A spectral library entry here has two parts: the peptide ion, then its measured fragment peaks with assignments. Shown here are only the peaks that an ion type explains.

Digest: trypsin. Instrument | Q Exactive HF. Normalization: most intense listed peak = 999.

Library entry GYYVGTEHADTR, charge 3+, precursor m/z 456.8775
mz 157.097 i 24 id internal-VG
mz 158.092 i 16 id y1-NH3
mz 175.119 i 170 id y1
mz 193.097 i 669 id a2
mz 221.091 i 78 id b2
mz 235.144 i 303 id internal-YV-CO
mz 249.098 i 41 id internal-EH-H2O
mz 259.139 i 32 id y2-NH3
mz 263.139 i 34 id internal-YV
mz 267.108 i 21 id internal-EH
mz 276.166 i 999 id y2
mz 300.149 i 138 id y5^2
mz 324.130 i 90 id internal-HAD
mz 368.155 i 24 id internal-TEH
mz 384.154 i 31 id b3
mz 391.194 i 39 id y3
mz 415.196 i 25 id y7^2
mz 443.705 i 137 id y8^2
mz 462.231 i 108 id y4
mz 599.288 i 188 id y5
mz 710.319 i 81 id y6-H2O
mz 728.331 i 83 id y6
mz 886.401 i 236 id y8
Probability correct: 99%